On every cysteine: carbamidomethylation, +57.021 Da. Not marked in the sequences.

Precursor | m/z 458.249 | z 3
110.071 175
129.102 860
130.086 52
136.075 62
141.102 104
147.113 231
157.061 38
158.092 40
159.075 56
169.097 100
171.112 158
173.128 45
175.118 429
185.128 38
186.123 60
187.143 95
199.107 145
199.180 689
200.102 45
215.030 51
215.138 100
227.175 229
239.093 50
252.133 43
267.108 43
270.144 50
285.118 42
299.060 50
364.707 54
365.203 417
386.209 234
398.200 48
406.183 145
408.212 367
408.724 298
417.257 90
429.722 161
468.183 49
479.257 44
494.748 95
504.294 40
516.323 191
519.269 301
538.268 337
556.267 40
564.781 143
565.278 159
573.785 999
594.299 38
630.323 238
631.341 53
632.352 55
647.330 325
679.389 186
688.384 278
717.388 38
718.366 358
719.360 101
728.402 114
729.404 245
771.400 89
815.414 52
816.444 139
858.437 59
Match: LLASGDHYVNKR
Probability: 99%
Alternative assignments: -
PTMs: none; Theoretical neutral mass: 1371.7259 Da; Matched intensity: 43%; Cleavages seen: 9 of 11; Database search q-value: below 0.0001; Protein: RRM domain-containing protein (100119193, A0A7M7H8J1); Location: 212-223; Taxon: Nasonia vitripennis; Order taken from the database: G5-D6, N10-K11
Matched peaks: 175.12 = y1+ | 417.26 = y3+ | 516.32 = y4+ | 679.39 = y5+ | 816.44 = y6+ | 408.72 = y6++ | 494.75 = y8++ | 538.27 = y9++ | 573.79 = y10++ | 630.32 = y11++ | 227.18 = b2+ | 158.09 = y1-NH3+ | 564.78 = y10-H2O++ | 565.28 = y10-NH3++ | 199.18 = a2+ | 159.08 = int AS | 185.13 = int LA | 110.07 = Imm-H | 136.08 = Imm-Y
Looks chimeric with: TPAQIACR [z=2] - 199.11 = b2+ | 270.14 = b3+ | 398.20 = b4+ | 406.18 = y3+ | 519.27 = y4+ | 647.33 = y5+ | 718.37 = y6+ | 815.41 = y7+

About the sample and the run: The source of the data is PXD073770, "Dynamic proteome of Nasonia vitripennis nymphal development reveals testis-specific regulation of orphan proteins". Sample source (organism): Nasonia vitripennis. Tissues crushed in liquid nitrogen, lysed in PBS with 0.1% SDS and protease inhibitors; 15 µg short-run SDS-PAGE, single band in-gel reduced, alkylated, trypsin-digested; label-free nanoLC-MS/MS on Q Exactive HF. The digest was prepared with trypsin. The mass spectrometer used for acquisition was Q Exactive HF.